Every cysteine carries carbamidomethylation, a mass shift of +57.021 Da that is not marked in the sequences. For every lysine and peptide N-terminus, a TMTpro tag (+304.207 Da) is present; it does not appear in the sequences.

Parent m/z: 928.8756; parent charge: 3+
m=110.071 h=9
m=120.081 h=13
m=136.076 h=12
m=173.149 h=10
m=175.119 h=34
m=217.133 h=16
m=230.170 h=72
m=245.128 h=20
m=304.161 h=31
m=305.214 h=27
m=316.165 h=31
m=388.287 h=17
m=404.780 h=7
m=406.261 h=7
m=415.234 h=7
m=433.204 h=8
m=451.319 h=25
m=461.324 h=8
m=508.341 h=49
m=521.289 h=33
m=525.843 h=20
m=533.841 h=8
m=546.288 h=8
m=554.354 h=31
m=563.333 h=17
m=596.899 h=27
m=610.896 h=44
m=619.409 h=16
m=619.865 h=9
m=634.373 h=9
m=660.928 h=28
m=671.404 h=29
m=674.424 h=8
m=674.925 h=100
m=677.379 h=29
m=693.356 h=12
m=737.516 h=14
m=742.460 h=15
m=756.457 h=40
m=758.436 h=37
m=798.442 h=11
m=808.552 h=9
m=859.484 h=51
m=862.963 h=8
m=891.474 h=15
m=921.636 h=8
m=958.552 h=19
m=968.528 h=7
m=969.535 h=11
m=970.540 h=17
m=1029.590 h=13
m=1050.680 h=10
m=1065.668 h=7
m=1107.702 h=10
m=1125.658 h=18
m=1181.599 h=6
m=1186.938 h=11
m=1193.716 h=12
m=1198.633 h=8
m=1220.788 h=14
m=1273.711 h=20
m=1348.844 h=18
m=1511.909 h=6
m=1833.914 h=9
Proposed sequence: KALEGLQYPFAVTSYGK
Probability correct: 99%
Modifications: only the fixed ones | Precursor error: +0.2 ppm | Intensity explained: 56% | Taxon: Homo sapiens
Fragment ions:
  120.081 imm(F)
  136.076 imm(Y)
  217.133 internal PF-CO
  245.128 internal PF
  305.214 cleaved tag
  316.165 internal PFA
  404.780 b2++
  415.234 internal PFAV
  451.319 y1+
  461.324 b3++
  508.341 y2+
  525.843 b4++
  554.354 b5++
  610.896 b6++
  671.404 y3+
  674.925 b7++
  737.516 b1+
  756.457 b8++
  758.436 y4+
  808.552 b2+
  859.484 y5+
  921.636 b3+
  958.552 y6+
  1029.590 y7+
  1050.680 b4+
  1107.702 b5+
  1220.788 b6+
  1273.711 y9+
  1348.844 b7+
  1511.909 b8+

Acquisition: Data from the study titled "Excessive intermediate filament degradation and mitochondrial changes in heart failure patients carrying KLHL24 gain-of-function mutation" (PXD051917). Sample species: Homo sapiens. Proteins were proteolysed with trypsin. Instrument: Orbitrap Exploris 480, HCD.